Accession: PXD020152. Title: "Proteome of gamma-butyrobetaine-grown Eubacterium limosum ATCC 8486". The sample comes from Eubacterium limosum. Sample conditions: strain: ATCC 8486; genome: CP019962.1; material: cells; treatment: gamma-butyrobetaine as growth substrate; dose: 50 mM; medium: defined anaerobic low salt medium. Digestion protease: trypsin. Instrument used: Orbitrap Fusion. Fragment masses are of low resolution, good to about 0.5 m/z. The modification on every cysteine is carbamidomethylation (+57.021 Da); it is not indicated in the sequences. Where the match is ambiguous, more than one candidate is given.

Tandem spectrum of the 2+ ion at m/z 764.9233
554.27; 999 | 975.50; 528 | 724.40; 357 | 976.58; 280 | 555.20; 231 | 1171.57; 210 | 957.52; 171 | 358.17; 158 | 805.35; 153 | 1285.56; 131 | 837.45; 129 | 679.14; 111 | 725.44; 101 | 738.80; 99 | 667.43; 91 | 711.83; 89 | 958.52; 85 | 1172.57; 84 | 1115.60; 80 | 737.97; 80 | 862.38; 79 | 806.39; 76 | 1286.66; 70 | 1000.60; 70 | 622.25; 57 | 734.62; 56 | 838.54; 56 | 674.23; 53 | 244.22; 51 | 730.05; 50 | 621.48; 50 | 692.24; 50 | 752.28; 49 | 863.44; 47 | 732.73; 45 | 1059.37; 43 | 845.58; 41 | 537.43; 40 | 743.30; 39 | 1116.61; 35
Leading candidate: TALQDYLGLPVNPK, probability 0.99
Chemical formula: C70H113N17O21
Error: +1.5 ppm
Share of listed intensity explained: 87%
Backbone bonds with an ion: 10 of 13
Order not shown by the fragments: T1-A2, P10-V11, P13-K14
Ion assignments: 244.22: y2; 358.17: y3; 554.27: y5; 667.43: y6; 724.40: y7; 837.45: y8; 1000.60: y9; 1115.60: y10; 622.25: y11^2+; 679.14: y12^2+; 692.24: b6; 805.35: b7; 862.38: b8; 975.50: b9; 1171.57: b11; 1285.56: b12; 674.23: b6-H2O; 957.52: b9-H2O; 555.20: y5 13C; 725.44: y7 13C; 806.39: b7 13C; 838.54: y8 13C; 863.44: b8 13C; 958.52: b9-H2O 13C; 976.58: b9 13C; 1116.61: y10 13C; 1172.57: b11 13C; 1286.66: b12 13C